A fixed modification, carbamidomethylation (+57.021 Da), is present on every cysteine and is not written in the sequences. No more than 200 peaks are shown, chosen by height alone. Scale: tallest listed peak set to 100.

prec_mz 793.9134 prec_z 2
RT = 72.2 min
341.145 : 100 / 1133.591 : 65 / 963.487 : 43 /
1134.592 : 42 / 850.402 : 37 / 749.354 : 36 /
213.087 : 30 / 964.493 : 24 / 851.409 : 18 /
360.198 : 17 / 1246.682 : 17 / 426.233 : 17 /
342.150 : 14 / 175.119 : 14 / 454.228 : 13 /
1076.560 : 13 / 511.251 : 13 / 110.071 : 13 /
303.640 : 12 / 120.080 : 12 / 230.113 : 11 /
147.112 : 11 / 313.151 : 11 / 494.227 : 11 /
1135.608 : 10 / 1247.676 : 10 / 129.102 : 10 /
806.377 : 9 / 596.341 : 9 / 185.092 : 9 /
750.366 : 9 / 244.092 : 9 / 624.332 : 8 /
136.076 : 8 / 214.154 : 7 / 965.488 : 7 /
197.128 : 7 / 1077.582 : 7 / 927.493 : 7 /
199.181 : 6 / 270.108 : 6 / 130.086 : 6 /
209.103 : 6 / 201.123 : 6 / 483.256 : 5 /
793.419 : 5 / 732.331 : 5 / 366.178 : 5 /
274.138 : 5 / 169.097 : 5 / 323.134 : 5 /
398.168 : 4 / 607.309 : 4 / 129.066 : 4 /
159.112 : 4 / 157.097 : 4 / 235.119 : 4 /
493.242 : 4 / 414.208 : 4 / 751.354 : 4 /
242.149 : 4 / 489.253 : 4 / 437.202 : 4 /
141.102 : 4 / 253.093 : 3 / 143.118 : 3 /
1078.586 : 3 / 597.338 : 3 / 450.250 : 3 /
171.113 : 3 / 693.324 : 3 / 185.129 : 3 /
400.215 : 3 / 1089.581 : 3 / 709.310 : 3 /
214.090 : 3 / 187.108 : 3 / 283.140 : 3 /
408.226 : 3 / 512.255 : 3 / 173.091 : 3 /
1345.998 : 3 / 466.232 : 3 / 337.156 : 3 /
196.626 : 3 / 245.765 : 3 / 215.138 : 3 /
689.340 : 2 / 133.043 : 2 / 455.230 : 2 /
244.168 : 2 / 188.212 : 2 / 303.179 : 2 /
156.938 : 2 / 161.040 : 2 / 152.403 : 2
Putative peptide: PDQIGIITPYEGQR (almost certain)
Modifications: none; Formula: C70H111N19O23; Mass error: +1.4 ppm; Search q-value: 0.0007; Precursor neutral mass: 1585.812 Da
Explained peaks: 136.076 is immonium Y, 143.118 is internal IG-CO, 171.113 is internal IG, 175.119 is y1, 185.092 is a2, 197.128 is internal IT-H2O, 213.087 is b2, 214.090 is b2 isotope, 214.154 is internal QI-CO, 215.138 is internal IT, 242.149 is internal QI, 244.092 is internal DQ, 303.179 is y2, 313.151 is a3, 323.134 is b3-H2O, 341.145 is b3, 342.150 is b3 isotope, 360.198 is y3, 426.233 is a4, 437.202 is b4-NH3, 454.228 is b4, 455.230 is b4 isotope, 483.256 is a5, 493.242 is b5-H2O, 494.227 is b5-NH3, 511.251 is b5, 512.255 is b5 isotope, 596.341 is a6, 607.309 is b6-NH3, 624.332 is b6, 732.331 is y6-NH3, 749.354 is y6, 850.402 is y7, 851.409 is y7 isotope, 963.487 is y8, 964.493 is y8 isotope, 1076.560 is y9, 1133.591 is y10, 1134.592 is y10 isotope, 1246.682 is y11, 1247.676 is y11 isotope

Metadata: Species listed for the study: Caenorhabditis elegans and Homo sapiens. Enzyme: trypsin. Instrument used: Q Exactive HF. Fragmentation used: HCD.